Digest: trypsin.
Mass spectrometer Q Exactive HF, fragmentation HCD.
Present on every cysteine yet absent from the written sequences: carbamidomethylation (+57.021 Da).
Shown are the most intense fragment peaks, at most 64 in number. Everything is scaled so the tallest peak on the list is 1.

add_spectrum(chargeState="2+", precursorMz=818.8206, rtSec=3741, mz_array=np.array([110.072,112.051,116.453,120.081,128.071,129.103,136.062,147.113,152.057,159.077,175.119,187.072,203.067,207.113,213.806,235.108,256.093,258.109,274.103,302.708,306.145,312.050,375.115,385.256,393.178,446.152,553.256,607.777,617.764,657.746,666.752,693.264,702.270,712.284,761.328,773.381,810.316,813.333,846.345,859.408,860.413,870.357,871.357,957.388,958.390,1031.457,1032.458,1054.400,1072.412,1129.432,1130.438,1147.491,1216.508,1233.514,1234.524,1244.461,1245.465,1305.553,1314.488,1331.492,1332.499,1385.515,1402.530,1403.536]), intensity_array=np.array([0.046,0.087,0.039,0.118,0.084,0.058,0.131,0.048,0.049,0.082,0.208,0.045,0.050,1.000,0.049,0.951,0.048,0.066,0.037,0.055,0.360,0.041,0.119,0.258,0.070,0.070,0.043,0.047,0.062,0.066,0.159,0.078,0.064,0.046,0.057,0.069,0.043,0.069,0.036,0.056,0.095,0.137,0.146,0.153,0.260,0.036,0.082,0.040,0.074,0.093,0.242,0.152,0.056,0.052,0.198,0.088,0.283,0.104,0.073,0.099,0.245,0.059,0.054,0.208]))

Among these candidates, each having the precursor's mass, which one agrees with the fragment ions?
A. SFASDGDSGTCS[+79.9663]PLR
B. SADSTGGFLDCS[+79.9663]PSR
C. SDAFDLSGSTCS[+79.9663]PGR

SFASDGDSGTCS[+79.9663]PLR, labeled A. Ion types: b and y; matched: 14 for A, 3 for B and 3 for C.

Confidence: confident, 98%
Fragment annotation: immonium F = 120.081; int AS = 159.077; y1 = 175.119; int SD = 203.067; a2 = 207.113; b2 = 235.108; int ASD-H2O = 256.093; int ASD = 274.103; b3 = 306.145; int SDGD = 375.115; y3 = 385.256; b4 = 393.178; y5 = 712.284; y6 = 813.333; y8-H3PO4 = 859.408; y7 = 870.357; y7 M+1 = 871.357; y8 = 957.388; y10-H3PO4 = 1031.457; y9-H2O = 1054.400; y9 = 1072.412; y10 = 1129.432; y12-H3PO4 = 1233.514; y11 = 1244.461; y12 = 1331.492; y13-NH3 = 1385.515; y13 = 1402.530